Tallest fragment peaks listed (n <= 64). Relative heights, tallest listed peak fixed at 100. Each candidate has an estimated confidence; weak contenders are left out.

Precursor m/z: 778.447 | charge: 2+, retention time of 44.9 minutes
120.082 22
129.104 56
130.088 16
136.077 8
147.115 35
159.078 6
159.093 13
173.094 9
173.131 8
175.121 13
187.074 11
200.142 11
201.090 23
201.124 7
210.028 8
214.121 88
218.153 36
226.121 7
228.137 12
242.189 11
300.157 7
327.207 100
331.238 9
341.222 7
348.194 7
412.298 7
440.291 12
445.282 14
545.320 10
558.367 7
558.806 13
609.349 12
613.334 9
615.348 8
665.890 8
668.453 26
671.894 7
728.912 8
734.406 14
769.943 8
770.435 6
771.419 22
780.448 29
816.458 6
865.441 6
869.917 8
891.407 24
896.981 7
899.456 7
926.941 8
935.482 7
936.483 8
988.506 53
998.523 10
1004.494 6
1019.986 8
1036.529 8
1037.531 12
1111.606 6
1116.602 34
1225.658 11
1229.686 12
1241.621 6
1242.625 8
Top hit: VNLLKGDEEINIAK (confidence 99%)
Modified residues: none | Monoisotopic mass: 1554.8617 Da | Backbone bonds with an ion: 11 of 13 | Source protein: RNA polymerase sigma factor SigA (rpoD, A0AB35G0F0) | Residues: 169-182 | Organism: Leuconostoc gelidum | Measured neutral mass: 1554.879 Da
Ions assigned: y1-H2O 129.10; y1-NH3 130.09; y1 147.12; y2-H2O 200.14; y2-NH3 201.12; b2 214.12; y2 218.15; internal-NL 228.14; internal-LK 242.19; b3 327.21; y3 331.24; internal-NLL 341.22; a4 412.30; b4 440.29; y4 445.28; y5 558.37; y10++ 558.81; b11++ 613.33; y11++ 615.35; y12++ 671.89; y13++ 728.91; y7 816.46; y9 988.51; b9 998.52; b10 1111.61; y10 1116.60; b11 1225.66; y11 1229.69

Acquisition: The sample: material: bacterial cells; medium: meat simulation medium; time: exponential growth phase. enzyme=trypsin. Note that the data were acquired on Q Exactive HF-X with HCD fragmentation.